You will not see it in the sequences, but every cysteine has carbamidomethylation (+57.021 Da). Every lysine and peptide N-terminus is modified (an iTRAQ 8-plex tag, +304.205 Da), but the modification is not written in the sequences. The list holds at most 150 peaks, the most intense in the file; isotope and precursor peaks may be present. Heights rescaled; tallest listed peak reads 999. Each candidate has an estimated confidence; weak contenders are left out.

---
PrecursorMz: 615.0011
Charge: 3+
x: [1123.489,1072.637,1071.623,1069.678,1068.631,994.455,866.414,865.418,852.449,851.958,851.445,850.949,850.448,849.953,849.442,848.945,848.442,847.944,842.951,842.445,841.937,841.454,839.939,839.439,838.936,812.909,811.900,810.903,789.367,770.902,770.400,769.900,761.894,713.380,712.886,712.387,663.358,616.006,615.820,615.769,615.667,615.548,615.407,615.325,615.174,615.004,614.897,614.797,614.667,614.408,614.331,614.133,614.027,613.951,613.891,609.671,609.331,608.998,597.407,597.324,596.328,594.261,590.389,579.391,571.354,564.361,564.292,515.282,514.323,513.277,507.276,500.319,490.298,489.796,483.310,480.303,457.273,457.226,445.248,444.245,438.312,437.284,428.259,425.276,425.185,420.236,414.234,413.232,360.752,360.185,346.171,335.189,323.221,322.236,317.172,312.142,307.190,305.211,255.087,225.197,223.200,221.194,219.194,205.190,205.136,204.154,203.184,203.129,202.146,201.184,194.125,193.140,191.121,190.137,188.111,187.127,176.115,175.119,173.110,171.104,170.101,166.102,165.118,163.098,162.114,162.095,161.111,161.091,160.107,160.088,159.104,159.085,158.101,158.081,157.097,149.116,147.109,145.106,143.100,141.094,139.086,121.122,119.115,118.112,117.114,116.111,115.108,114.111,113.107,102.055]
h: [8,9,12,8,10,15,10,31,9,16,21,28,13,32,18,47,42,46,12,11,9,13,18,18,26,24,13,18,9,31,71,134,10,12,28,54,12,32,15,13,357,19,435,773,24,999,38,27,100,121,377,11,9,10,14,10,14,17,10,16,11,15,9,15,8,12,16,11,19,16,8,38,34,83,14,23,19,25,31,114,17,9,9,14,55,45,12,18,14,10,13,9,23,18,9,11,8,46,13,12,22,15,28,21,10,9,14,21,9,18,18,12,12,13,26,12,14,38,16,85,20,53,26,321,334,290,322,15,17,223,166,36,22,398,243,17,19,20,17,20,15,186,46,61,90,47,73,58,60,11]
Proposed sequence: DSGVSDEEIKR [0.90]
Modified residues: only the fixed ones
Formula: C63[13C]14H131N21[15N]2O28
Monoisotopic mass: 1841.9944 Da
Cleavages seen: 8 of 10
From protein: Trigger factor C-terminal domain-containing protein (PTTT1_LOCUS6190, A0A8J9RZG7)
Position in protein: 104-114
Protein's organism: Phaeodactylum tricornutum
Residues the ladder does not order: S5-D6, I9-K10
Peak assignments: 175.119 y1, 360.752 y3^2, 425.276 y4^2, 489.796 y5^2, 712.387 y10^2, 420.236 b1, 507.276 b2, 564.292 b3, 663.358 b4, 865.418 b6, 994.455 b7, 1123.489 b8, 590.389 y2-17, 608.998 prec-18^3, 615.004 prec^3, 102.055 immonium E, 305.211 tag ion, 113.107 reporter, 114.111 reporter, 115.108 reporter, 116.111 reporter, 117.114 reporter, 118.112 reporter, 119.115 reporter, 121.122 reporter, 490.298 y5^2 M+1, 609.331 prec-18^3 M+1, 609.671 prec-18^3 M+2, 712.886 y10^2 M+1, 866.414 b6 M+1

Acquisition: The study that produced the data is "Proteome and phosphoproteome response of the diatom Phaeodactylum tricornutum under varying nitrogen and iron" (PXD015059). In terms of species, the sample is from Phaeodactylum tricornutum. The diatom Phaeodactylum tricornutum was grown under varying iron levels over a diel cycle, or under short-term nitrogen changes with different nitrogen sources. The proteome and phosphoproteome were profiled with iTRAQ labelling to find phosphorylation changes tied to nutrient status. Conditions of this sample: material: cells. Digestion of the proteins employed trypsin. The data come from LTQ Orbitrap Velos.